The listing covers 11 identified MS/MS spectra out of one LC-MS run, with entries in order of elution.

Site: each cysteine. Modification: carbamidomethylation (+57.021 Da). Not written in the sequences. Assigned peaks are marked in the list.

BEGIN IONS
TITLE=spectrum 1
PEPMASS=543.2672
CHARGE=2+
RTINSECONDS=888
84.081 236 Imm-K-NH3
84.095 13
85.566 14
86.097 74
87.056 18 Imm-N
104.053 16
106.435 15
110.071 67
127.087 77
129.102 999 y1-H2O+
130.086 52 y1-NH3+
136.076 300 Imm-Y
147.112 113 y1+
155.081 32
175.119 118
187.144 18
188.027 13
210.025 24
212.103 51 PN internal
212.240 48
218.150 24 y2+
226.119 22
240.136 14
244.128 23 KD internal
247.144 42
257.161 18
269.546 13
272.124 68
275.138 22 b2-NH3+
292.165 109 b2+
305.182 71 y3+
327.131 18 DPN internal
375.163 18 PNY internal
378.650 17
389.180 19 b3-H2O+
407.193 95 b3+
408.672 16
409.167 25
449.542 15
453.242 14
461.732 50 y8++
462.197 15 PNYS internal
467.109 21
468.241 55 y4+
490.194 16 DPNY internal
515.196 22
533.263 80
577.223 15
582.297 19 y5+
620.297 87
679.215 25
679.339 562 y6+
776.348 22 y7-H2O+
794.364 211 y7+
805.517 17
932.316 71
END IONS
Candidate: YKDPNYSAK
Estimated probability: 99%
Lower-ranked matches: none close

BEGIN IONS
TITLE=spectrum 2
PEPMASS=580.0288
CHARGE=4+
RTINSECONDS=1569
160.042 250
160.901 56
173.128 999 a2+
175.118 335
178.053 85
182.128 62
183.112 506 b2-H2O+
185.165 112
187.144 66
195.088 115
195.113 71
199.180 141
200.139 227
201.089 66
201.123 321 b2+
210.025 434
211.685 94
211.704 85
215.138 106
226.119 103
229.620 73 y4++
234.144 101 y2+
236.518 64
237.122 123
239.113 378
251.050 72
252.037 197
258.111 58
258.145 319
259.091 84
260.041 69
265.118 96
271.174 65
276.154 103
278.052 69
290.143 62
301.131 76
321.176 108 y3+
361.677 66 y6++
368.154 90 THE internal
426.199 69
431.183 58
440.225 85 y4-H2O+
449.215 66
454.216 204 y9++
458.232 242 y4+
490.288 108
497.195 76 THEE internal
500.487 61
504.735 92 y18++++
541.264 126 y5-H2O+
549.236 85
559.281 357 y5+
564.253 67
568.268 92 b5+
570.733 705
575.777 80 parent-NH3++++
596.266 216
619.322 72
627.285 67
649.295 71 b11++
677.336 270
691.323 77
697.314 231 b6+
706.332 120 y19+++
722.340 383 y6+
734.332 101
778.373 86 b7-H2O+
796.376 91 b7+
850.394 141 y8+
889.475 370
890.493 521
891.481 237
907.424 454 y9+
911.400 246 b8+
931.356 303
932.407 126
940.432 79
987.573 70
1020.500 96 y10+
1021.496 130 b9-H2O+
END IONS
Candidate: TVTHEEVDKEELGGAYTHSSK
Estimated probability: 99%
Lower-ranked matches: none close

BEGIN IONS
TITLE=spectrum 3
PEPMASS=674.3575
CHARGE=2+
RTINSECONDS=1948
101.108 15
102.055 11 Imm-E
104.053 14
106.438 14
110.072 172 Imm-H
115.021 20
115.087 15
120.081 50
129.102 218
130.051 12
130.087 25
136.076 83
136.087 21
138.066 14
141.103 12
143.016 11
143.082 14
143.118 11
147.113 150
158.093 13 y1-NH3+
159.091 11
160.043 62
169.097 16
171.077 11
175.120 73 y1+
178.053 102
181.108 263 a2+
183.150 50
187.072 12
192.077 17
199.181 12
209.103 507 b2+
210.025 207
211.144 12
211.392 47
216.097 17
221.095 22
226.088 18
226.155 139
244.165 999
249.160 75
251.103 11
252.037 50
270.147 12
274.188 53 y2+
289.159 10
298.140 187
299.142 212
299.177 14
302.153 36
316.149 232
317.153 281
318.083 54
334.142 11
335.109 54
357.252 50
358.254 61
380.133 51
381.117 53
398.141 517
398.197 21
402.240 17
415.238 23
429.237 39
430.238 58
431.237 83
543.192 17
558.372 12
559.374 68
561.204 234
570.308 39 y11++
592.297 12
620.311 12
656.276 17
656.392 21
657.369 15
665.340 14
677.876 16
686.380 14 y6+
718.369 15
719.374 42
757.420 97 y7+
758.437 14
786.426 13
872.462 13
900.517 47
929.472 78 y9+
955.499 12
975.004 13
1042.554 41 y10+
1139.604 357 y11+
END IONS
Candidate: HAPLGDASPVEVR
Estimated probability: 99%
Lower-ranked matches: none close

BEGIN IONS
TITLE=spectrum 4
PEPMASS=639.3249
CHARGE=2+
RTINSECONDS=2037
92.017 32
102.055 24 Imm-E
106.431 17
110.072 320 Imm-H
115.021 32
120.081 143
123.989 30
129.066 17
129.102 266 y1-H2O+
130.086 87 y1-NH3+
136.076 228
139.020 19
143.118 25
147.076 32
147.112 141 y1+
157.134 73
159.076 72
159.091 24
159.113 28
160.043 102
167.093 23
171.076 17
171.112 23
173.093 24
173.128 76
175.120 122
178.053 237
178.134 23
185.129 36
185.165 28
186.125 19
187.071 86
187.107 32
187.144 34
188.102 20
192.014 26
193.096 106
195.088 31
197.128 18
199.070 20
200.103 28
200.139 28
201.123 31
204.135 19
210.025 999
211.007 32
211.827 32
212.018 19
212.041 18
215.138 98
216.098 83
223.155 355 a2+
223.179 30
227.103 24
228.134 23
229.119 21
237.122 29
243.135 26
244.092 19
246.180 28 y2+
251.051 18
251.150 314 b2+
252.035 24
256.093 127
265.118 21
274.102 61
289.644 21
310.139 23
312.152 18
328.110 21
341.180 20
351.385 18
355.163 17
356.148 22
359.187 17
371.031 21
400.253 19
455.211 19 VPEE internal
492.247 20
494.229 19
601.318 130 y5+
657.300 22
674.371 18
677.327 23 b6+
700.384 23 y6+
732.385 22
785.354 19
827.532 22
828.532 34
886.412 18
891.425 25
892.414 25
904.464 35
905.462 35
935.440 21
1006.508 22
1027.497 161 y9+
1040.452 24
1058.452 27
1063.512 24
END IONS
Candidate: HLPDDVPEEVK
Estimated probability: 95%
Lower-ranked matches: none close

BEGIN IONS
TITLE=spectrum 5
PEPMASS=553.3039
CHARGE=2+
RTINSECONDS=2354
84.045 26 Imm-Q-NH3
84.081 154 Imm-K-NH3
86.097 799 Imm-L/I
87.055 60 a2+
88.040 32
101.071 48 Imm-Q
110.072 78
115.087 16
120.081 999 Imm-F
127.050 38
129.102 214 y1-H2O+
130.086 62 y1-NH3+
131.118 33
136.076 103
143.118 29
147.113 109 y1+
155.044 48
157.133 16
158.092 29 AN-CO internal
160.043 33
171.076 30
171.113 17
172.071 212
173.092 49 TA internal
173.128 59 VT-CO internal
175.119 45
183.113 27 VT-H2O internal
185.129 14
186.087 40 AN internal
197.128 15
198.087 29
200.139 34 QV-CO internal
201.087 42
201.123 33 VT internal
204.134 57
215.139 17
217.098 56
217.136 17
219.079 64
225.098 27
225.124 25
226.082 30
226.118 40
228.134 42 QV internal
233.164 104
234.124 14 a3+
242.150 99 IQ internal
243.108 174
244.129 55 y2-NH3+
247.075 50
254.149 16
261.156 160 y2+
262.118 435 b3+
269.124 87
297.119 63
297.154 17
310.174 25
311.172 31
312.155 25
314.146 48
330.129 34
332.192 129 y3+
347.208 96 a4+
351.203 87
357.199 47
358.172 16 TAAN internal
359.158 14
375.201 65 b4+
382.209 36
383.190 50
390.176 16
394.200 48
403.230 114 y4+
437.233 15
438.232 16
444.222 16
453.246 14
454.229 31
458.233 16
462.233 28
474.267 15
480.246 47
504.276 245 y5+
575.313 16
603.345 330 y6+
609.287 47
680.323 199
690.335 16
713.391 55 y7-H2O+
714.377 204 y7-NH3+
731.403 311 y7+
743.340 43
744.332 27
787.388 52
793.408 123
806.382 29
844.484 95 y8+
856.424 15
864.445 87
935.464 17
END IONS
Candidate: GGFIQVTAANK
Estimated probability: 99%
Lower-ranked matches: none close
Likely also present: GNAAIAEEFGK [z=2] - b2+ 172.071, y2+ 204.134, b3+ 243.108, b4+ 314.146, y3+ 351.203, y4+ 480.246, y5+ 609.287, y6+ 680.323, y7+ 793.408, y8+ 864.445

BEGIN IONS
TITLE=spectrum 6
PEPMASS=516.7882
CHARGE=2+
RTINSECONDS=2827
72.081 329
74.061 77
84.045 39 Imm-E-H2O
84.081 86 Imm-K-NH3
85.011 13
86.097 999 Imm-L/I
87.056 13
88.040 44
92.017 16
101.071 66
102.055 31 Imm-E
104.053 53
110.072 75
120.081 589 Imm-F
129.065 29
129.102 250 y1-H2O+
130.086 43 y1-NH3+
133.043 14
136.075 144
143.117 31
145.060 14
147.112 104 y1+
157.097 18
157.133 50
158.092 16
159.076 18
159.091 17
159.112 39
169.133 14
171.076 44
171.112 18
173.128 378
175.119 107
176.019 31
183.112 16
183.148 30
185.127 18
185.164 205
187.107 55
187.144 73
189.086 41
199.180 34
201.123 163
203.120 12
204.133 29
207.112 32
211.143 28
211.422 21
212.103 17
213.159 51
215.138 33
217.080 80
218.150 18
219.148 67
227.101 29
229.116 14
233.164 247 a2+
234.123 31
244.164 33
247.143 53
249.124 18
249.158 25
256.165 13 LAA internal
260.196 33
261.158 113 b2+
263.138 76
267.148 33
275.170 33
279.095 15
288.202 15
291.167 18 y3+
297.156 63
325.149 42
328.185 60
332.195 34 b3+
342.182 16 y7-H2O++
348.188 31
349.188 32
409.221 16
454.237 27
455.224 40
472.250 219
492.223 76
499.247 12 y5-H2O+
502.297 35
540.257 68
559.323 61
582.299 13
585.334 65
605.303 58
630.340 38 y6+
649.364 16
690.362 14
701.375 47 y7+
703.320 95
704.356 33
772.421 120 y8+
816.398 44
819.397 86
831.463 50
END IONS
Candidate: FLAALPEGSK
Estimated probability: 95%
Lower-ranked matches: none close

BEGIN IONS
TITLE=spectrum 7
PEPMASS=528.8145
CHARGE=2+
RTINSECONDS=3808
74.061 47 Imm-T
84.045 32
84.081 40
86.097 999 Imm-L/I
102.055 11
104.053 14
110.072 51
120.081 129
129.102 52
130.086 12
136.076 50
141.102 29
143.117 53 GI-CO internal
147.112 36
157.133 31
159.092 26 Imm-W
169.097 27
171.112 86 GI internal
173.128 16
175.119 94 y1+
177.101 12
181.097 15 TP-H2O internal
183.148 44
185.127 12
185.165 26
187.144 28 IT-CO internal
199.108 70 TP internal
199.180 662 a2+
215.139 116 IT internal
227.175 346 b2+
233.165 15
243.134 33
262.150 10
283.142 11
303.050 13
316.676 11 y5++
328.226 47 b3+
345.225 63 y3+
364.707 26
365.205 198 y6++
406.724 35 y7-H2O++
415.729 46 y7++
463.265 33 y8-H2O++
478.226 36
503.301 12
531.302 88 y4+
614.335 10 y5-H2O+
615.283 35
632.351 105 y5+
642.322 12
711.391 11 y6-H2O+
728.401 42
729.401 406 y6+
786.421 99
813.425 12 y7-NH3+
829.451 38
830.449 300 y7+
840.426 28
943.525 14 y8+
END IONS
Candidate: LITPTWGIR
Estimated probability: 99%
Lower-ranked matches: none close

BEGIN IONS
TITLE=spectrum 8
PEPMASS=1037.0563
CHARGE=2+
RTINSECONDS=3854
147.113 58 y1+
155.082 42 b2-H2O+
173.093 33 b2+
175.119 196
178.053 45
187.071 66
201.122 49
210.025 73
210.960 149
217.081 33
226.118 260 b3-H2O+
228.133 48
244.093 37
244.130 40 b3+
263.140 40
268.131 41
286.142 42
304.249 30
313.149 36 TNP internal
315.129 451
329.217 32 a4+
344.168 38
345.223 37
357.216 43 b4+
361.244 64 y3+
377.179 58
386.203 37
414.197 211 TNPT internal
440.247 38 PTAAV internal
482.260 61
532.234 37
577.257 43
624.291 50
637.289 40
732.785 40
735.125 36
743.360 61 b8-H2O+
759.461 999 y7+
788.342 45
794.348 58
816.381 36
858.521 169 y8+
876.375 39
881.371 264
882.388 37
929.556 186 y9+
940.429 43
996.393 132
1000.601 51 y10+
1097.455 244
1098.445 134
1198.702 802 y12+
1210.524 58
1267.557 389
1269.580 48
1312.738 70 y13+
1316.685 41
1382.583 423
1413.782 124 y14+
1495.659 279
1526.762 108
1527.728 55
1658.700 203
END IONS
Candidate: ATALSSETNPTAAVPSTLTIK
Estimated probability: 99%
Lower-ranked matches: none close

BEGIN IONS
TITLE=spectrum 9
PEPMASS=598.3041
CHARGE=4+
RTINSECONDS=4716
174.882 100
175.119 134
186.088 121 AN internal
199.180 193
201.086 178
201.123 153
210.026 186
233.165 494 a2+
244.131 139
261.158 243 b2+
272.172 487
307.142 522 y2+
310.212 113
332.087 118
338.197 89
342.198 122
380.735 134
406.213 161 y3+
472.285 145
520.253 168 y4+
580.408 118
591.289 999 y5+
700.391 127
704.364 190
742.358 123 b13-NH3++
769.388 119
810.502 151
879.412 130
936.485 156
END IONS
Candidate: FIIHGFIDKGEENWLANVCK
Estimated probability: 90%
Lower-ranked matches: none close

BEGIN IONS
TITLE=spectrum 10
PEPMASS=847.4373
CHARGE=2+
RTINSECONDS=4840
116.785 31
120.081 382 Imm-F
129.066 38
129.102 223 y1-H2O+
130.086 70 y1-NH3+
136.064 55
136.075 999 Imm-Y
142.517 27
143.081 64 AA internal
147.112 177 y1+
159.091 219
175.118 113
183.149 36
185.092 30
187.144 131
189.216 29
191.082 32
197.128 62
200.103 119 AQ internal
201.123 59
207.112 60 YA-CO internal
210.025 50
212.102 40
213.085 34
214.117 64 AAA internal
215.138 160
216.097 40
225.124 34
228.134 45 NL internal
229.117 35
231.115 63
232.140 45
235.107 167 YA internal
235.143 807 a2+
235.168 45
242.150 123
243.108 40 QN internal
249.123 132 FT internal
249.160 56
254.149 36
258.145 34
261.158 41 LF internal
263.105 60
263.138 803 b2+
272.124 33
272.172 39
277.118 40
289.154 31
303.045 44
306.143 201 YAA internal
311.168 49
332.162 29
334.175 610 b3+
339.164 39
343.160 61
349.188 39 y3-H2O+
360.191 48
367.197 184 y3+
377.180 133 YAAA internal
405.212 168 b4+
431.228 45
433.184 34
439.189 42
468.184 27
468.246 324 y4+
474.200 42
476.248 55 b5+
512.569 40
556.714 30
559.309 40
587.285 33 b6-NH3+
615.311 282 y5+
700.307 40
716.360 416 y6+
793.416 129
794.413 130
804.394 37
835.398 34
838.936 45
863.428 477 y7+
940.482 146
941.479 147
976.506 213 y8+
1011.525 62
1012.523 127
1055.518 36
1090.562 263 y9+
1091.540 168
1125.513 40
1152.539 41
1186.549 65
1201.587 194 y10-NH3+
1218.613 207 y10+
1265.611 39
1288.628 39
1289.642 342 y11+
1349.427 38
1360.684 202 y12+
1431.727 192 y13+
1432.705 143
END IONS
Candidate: VYAAAQNLFTFTGYK
Estimated probability: 99%
Lower-ranked matches: none close

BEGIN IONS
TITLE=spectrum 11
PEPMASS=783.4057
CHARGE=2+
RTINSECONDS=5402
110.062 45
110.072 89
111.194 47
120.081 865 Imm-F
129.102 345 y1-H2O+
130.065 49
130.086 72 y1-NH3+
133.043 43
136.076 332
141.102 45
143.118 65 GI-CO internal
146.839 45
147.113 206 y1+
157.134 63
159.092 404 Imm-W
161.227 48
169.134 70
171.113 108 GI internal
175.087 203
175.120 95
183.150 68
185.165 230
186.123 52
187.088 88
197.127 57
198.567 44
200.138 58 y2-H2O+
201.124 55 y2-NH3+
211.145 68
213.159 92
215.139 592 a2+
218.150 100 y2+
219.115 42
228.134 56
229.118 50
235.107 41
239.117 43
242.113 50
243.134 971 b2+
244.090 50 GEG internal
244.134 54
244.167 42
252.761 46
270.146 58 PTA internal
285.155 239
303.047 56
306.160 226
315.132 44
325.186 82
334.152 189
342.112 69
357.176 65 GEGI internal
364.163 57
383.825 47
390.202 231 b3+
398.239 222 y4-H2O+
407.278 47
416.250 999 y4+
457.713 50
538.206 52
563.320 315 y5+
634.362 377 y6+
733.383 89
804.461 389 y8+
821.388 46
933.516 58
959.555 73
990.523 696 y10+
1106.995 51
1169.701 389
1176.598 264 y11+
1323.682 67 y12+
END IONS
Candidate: IEFWGEGIAFPTAK
Estimated probability: 99%
Lower-ranked matches: none close

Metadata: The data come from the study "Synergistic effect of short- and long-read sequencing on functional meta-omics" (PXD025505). Conditions of this sample: organism: human gut metagenome; material: feces; clinical group: healthy; extract: protein fraction from sequential DNA/RNA/protein extraction, in-gel tryptic digest. The digest was prepared with trypsin. Instrument | Q Exactive HF.